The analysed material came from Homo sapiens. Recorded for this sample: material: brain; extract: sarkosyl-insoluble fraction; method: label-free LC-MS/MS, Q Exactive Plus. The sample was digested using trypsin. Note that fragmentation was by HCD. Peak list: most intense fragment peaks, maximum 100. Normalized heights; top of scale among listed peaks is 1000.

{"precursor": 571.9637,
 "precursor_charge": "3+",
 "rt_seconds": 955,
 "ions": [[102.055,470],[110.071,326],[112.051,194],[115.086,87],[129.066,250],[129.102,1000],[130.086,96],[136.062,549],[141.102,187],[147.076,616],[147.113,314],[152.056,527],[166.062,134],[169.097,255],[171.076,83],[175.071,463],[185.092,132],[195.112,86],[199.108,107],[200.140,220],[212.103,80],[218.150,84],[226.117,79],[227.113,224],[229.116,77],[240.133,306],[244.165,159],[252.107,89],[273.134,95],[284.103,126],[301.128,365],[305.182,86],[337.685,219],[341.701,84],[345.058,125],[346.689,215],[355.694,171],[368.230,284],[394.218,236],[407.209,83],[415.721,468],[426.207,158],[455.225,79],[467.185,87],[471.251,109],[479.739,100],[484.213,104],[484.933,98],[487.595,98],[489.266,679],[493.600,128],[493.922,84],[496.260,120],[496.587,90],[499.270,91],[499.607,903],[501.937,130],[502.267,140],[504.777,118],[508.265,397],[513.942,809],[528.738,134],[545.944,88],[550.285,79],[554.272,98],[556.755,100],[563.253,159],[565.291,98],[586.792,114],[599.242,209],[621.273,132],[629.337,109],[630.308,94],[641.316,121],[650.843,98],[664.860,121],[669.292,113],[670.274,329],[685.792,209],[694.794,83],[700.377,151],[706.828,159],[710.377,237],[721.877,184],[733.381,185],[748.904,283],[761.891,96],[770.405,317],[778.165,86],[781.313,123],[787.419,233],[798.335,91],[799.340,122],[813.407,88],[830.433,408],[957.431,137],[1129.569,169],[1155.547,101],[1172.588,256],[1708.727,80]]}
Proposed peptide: SSPAAKPGSTPSR(+0.98)PSSAK [85%]
Molecular formula: C71H120N22O27; Monoisotopic mass: 1712.8693 Da; Bond coverage: 10 of 17; Neutral mass: 1712.869 Da; Residues the ladder does not order: P7-T10, S12-R13, P14-S15
Ions assigned: y1-H2O = 129.102 | y1-NH3 = 130.086 | a2 = 147.076 | y1 = 147.113 | b2 = 175.071 | y2-H2O = 200.140 | y2 = 218.150 | internal-PAA = 240.133 | y3 = 305.182 | internal-PAAK = 368.230 | y8-NH3(2+) = 407.209 | y8(2+) = 415.721 | y5-H2O = 471.251 | y5 = 489.266 | y16(3+) = 513.942 | y12(2+) = 586.792 | y13(2+) = 650.843 | y15(2+) = 721.877 | y7 = 733.381 | y16-NH3(2+) = 761.891 | y16(2+) = 770.405 | y8-NH3 = 813.407 | y8 = 830.433 | y12-NH3 = 1155.547 | y12 = 1172.588